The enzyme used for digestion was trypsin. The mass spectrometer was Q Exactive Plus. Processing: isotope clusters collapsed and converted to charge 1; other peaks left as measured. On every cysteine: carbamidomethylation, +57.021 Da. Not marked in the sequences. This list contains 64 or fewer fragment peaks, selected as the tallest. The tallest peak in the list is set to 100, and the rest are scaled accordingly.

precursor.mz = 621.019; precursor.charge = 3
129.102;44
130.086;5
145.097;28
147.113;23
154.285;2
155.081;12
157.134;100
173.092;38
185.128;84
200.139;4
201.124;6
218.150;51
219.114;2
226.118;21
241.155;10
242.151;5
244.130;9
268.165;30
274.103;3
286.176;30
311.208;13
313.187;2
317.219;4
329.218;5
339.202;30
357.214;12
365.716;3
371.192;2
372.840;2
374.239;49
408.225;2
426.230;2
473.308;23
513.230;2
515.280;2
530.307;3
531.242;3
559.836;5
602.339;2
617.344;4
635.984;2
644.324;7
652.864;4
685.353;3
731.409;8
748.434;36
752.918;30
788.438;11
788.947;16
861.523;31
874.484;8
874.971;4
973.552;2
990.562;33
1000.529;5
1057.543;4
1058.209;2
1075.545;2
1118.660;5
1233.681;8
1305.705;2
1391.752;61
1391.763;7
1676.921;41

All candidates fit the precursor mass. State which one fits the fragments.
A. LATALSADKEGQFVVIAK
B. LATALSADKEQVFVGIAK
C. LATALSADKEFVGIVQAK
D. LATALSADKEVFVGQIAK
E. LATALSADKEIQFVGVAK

E, namely LATALSADKEIQFVGVAK. Compare the matched b and y ions: 19 for A, 18 for B, 18 for C, 18 for D and 22 for E.

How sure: 99%
Fragment assignments:
147.11,y1
218.15,y2
317.22,y3
374.24,y4
473.31,y5
748.43,y7
861.52,y8
990.56,y9
1118.66,y10
559.84,y10++
1233.68,y11
617.34,y11++
652.86,y12++
1391.75,y13
752.92,y14++
788.44,y15++
1676.92,y16
874.48,y17++
185.13,b2
286.18,b3
357.21,b4
1000.53,b10
129.10,y1-H2O
130.09,y1-NH3
200.14,y2-H2O
201.12,y2-NH3
731.41,y7-NH3
268.17,b3-H2O
339.20,b4-H2O
157.13,a2
329.22,a4
145.10,int. AT-CO
155.08,int. AT-H2O
173.09,int. AT
242.15,int. IQ
244.13,int. DK
274.10,int. SAD
371.19,int. EIQ